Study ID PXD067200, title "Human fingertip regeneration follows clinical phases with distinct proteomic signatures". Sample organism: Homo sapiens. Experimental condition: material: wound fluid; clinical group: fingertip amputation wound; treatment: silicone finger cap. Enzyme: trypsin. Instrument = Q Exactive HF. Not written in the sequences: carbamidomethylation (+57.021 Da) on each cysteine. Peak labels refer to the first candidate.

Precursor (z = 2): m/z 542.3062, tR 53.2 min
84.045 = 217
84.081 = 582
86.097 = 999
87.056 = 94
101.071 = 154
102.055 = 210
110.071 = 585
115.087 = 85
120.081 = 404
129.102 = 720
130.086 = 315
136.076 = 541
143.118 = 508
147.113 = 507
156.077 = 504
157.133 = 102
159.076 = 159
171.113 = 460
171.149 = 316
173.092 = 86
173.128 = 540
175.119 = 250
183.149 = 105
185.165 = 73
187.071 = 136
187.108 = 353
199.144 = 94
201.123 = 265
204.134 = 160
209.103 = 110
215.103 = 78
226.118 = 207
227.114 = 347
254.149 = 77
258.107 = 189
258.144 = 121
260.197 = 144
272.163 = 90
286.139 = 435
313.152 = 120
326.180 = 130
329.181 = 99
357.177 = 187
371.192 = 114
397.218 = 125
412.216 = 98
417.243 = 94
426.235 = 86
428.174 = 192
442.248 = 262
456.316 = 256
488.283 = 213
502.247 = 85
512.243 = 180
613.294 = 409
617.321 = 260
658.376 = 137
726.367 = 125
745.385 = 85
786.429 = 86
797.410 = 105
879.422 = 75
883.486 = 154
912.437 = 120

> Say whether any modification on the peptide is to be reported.
No modifications to list.

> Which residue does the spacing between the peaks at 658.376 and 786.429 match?
Delta = 128.053; match: glutamine (Q) (residue mass 128.059).

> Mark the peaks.
Imm-Q-NH3 at 84.045, Imm-K-NH3 at 84.081, Imm-L/I at 86.097, Imm-Q at 101.071, y1-H2O at 129.102, y1-NH3 at 130.086, y1 at 147.113, a2 at 173.128, b2 at 201.123, y2 at 260.197, PQS internal at 313.152, b4 at 426.235, PQSD internal at 428.174, y8^2 at 442.248, y4 at 456.316, y6 at 658.376, y7 at 786.429, y8 at 883.486

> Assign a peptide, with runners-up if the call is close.
SLPQSDPVLK
Posterior probability: 0.99

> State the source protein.
Glyoxalase domain-containing protein 4 (GLOD4, Q9HC38), residues 146 to 155.

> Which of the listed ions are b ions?
b2 and b4.

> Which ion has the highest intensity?
Peak at m/z 86.097, assigned Imm-L/I: the immonium ion of leucine or isoleucine.